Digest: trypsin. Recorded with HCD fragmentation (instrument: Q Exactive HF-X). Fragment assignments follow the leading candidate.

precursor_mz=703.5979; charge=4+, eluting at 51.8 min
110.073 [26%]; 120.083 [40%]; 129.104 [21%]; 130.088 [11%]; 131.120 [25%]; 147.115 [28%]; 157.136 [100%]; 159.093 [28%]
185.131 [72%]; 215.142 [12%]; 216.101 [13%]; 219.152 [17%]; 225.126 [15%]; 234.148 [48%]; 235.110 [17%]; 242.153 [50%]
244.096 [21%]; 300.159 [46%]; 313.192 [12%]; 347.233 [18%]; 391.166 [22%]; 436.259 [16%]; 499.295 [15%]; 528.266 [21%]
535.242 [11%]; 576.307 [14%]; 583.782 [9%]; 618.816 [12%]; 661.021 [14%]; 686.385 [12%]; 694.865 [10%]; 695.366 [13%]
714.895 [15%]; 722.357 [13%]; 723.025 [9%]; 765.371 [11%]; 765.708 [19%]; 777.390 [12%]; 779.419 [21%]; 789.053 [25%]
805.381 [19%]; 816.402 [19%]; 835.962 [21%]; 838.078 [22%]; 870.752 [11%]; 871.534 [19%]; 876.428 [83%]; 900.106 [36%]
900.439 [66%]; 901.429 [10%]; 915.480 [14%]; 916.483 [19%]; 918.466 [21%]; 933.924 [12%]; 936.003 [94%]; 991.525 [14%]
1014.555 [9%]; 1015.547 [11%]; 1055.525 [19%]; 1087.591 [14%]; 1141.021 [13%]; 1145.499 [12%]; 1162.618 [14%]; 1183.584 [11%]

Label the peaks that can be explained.
110.073	immonium H
120.083	immonium F
129.104	y1-H2O
130.088	y1-NH3
147.115	y1
157.136	a2
159.093	immonium W
185.131	b2
234.148	y2
242.153	LQ internal
244.096	GDA internal
300.159	b3
347.233	y3
528.266	y9²⁺
576.307	y5
583.782	y10-NH3²⁺
722.357	y19³⁺
765.371	y20³⁺
765.708	y20³⁺+i
789.053	y21³⁺
805.381	y7
838.078	y22³⁺
876.428	y23³⁺
900.106	y24³⁺
900.439	y24³⁺+i
901.429	y8-NH3
918.466	y8
1055.525	y9
1183.584	y10

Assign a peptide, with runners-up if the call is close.
LADFAEARPDGDAWLQHLNDNDISK
Est. probability: 0.99
Runners-up: none in contention

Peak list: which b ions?
b2 and b3.